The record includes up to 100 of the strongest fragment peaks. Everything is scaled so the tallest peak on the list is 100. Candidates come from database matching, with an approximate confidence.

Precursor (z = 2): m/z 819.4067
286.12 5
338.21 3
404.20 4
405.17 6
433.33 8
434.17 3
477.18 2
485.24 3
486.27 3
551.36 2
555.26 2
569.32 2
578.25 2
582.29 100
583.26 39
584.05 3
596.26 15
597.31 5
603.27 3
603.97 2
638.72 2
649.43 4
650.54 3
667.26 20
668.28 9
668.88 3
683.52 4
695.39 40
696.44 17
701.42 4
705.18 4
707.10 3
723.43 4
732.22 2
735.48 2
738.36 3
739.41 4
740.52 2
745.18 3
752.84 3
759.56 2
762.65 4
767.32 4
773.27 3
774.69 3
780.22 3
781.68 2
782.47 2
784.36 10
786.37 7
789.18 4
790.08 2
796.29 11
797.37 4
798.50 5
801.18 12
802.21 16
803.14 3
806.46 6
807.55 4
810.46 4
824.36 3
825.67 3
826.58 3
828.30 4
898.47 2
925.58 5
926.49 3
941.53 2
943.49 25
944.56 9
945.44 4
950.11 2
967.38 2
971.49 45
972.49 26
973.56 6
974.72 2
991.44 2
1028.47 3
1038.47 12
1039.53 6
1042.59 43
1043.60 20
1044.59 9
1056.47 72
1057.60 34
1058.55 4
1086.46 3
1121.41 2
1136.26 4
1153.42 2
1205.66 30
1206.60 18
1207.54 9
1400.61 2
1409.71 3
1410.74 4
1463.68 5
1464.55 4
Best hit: DLGFYAFELPFYR, probability 99%
Molecular formula: C82H108N16O20; Theoretical neutral mass: 1636.7926 Da; Precursor mass error: +3.8 ppm; Bonds covered: 11 of 12; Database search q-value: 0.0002
What each peak is: 286.12 b3, 338.21 y2, 405.17 a4, 433.33 b4, 434.17 b4 isotope, 485.24 y3, 578.25 b5-H2O, 582.29 y4, 583.26 y4 isotope, 596.26 b5, 597.31 b5 isotope, 667.26 b6, 668.28 b6 isotope, 695.39 y5, 696.44 y5 isotope, 786.37 a7, 796.29 b7-H2O, 797.37 b7-H2O isotope, 806.46 y6-H2O, 824.36 y6, 943.49 b8, 944.56 b8 isotope, 971.49 y7, 972.49 y7 isotope, 1028.47 a9, 1038.47 b9-H2O, 1039.53 b9-H2O isotope, 1042.59 y8, 1043.60 y8 isotope, 1056.47 b9, 1057.60 b9 isotope, 1205.66 y9, 1206.60 y9 isotope, 1409.71 y11, 1463.68 b12, 1464.55 b12 isotope

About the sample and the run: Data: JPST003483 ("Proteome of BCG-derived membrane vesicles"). The sample was sourced from Mycobacterium tuberculosis variant bovis BCG. Sample details: strain: BCG; material: membrane vesicles; extract: SDS-PAGE in-gel tryptic digest. Proteins were cut into peptides with trypsin. MS used: LTQ Orbitrap Velos Pro. Expect fragment mass errors of up to 0.5 m/z.